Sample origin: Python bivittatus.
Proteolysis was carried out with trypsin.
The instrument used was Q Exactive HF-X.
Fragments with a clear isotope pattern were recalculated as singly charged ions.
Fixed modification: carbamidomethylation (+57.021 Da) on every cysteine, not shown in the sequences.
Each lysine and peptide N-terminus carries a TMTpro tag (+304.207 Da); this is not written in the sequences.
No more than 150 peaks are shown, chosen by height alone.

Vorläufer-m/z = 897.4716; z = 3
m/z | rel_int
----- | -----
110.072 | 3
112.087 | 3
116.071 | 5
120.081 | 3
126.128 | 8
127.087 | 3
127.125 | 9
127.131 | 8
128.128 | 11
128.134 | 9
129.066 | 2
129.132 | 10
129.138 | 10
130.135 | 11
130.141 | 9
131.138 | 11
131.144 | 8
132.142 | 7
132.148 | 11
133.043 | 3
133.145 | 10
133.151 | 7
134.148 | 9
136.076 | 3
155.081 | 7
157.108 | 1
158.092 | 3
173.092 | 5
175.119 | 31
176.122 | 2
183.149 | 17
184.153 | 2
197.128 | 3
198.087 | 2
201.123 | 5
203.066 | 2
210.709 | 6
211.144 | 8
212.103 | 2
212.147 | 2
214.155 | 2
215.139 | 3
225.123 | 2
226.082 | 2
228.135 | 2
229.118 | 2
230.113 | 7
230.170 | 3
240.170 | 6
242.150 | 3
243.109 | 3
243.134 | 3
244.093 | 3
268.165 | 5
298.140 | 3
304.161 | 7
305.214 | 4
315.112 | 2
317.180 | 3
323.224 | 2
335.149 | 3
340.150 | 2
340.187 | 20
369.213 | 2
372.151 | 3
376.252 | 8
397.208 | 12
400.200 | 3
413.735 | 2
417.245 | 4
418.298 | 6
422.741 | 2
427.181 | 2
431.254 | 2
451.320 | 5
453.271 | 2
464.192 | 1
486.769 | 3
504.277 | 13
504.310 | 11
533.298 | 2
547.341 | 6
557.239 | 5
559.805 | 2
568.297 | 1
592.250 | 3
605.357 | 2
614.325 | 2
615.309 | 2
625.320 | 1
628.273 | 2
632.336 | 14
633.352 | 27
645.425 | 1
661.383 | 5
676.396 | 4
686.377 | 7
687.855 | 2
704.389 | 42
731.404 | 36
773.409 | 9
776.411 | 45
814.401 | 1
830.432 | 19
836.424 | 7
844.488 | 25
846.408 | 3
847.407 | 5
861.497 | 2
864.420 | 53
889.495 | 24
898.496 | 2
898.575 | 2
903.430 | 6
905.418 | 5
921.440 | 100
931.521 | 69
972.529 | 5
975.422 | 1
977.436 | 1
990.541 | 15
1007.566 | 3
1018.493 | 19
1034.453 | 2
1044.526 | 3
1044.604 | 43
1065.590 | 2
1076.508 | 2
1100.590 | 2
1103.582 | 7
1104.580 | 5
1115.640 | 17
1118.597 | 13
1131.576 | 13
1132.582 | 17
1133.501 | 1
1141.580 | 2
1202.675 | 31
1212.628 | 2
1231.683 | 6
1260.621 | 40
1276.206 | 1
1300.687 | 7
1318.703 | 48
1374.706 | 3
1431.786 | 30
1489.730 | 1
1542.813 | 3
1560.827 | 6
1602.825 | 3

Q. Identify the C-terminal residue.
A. It is arginine (R).

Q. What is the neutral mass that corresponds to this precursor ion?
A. 2689.393 Da, obtained as 3 × (m/z − 1.00728).

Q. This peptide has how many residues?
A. Length: 22 residues.

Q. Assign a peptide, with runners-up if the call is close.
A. AQEACGPLEIDSALSLVQSLER
How sure: high

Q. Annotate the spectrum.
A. b6+ = 921.440, y8+ = 931.521, b5+ = 864.420, y9+ = 1044.604, b4+ = 704.389, b9+ = 1260.621, y6+ = 731.404, y1+ = 175.119, y11+ = 1202.675, b3+ = 633.352, y7+ = 844.488, int(PLE) = 340.187, b7+ = 1018.493, y10+ = 1115.640, b8+ 13C = 1132.582, int(PL-CO) = 183.149, y5+ = 632.336, b8+ = 1131.576, y4+ = 504.277, int(GPLE) = 397.208, b2+ = 504.310, reporter ion = 132.148, reporter ion = 131.138, reporter ion = 128.128, reporter ion = 130.135, reporter ion = 129.138, reporter ion = 129.132, reporter ion = 133.145, reporter ion = 134.148, reporter ion = 128.134, reporter ion = 130.141, reporter ion = 127.125, int(PL) = 211.144, reporter ion = 126.128, reporter ion = 131.144, b1+ = 376.252, reporter ion = 127.131, reporter ion = 132.142, reporter ion = 133.151, int(GP) = 155.081, y2+ = 304.161, a8+ = 1103.582, a5+ = 836.424, b4-H2O+ = 686.377, b6-H2O+ = 903.430, a8+ 13C = 1104.580, int(GPL) = 268.165, int(LS) = 201.123, tag ion = 305.214, a4+ = 676.396, y3+ = 417.245, int(LE) = 243.134, y14-NH3+ = 1542.813, b5-H2O+ = 846.408, int(GP-CO) = 127.087, int(LE-CO) = 215.139, C(cam) immonium = 133.043, y1-NH3+ = 158.092, R-NH3 immonium = 112.087, y5-H2O+ = 614.325, int(CGP) = 315.112, int(LE-H2O) = 225.123, y5-NH3+ = 615.309, a3+ = 605.357, int(ID) = 229.118, int(PLEI) = 453.271, int(PL) 13C = 212.147, y1+ 13C = 176.122, int(PL-CO) 13C = 184.153, int(VQ) = 228.135, int(DS) = 203.066, int(PLEID) = 568.297, y1-H2O+ = 157.108

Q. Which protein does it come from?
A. Talin-1 isoform X1 (TLN1, A0A9F2WIY9), residues 1057 to 1078.